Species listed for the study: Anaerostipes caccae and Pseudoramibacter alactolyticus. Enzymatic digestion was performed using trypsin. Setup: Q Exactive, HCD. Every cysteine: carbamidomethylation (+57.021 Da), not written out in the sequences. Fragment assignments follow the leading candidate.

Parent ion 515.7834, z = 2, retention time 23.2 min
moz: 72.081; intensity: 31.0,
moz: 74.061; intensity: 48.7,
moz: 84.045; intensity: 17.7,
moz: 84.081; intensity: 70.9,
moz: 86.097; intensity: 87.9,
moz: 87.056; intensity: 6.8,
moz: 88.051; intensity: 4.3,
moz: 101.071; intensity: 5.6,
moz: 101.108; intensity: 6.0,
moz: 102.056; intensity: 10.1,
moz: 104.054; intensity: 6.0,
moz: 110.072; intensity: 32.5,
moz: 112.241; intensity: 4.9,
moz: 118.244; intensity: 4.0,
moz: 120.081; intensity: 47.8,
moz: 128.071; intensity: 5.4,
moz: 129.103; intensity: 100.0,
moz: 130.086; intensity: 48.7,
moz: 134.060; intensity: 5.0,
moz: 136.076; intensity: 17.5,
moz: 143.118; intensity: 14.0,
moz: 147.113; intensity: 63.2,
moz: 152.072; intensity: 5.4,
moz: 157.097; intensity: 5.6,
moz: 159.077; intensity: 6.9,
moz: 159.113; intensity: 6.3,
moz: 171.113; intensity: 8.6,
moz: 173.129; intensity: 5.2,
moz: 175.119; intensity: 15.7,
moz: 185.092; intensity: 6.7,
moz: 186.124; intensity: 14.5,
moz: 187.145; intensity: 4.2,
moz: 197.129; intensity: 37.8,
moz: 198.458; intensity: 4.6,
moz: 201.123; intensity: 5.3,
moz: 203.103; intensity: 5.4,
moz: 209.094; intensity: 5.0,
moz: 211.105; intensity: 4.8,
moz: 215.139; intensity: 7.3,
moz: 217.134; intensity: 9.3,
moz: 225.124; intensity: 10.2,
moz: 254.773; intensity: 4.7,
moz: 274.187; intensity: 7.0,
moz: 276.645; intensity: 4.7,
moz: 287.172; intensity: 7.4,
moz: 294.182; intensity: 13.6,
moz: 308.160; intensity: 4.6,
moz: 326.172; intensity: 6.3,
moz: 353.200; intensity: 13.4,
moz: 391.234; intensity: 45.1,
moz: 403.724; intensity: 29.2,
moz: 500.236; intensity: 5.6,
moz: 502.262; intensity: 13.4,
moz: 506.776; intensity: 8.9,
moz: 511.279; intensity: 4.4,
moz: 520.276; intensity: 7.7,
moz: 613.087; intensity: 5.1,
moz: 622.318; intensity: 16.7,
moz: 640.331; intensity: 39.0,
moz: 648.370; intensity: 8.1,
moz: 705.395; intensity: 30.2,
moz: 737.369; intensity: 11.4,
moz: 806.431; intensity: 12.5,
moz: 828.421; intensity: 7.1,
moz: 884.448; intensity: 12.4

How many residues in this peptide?
It has 9 residues.

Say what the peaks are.
147.113 is y1, 294.182 is y2, 391.234 is y3, 520.276 is y4, 648.370 is y5, 705.395 is y6, 353.200 is y6(2+), 806.431 is y7, 403.724 is y7(2+), 225.124 is b2, 326.172 is b3, 511.279 is b5, 640.331 is b6, 884.448 is b8, 129.103 is y1-H2O, 130.086 is y1-NH3, 502.262 is y4-H2O, 308.160 is b3-H2O, 622.318 is b6-H2O, 84.045 is a1, 197.129 is a2, 506.776 is precursor-H2O(2+), 159.077 is int(TG), 186.124 is int(GK), 187.145 is int(LT-CO), 215.139 is int(LT), 287.172 is int(TGK), 74.061 is immonium T, 84.081 is immonium K-NH3, 86.097 is immonium L/I, 101.071 is immonium Q, 101.108 is immonium K, 102.056 is immonium E, 120.081 is immonium F

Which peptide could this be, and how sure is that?
1) [-17.0265]-QLTGKEPFK (firm, 99%)